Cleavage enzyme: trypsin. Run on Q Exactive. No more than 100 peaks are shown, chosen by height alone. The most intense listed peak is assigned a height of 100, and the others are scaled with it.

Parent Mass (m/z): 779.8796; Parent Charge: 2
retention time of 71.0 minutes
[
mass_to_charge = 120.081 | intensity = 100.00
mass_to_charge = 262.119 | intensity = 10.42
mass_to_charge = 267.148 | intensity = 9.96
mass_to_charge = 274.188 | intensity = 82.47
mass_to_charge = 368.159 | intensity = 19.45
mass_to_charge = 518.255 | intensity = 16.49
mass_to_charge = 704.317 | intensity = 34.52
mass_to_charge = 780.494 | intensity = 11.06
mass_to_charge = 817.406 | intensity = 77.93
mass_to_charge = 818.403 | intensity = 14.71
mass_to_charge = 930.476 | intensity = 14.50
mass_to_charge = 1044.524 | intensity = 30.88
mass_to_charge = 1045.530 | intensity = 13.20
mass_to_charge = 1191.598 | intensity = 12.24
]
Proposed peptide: YGFFNILADEDVR
P(correct): 99%
PTMs: none; Formula: C72H103N17O22; Calculated mass: 1557.7464 Da; Cleavages seen: 7 of 12; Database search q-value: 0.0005; Observed mass: 1557.745 Da; Order taken from the database: Y1-F3, A8-D9, E10-D11, V12-R13
Marked peaks: imm(F) 120.08, y2+ 274.19, y7+ 817.41, y6+ 704.32, y9+ 1044.52, b3+ 368.16, y4+ 518.26, y7+ 13C 818.40, y8+ 930.48, y9+ 13C 1045.53, y10+ 1191.60, internal-FN 262.12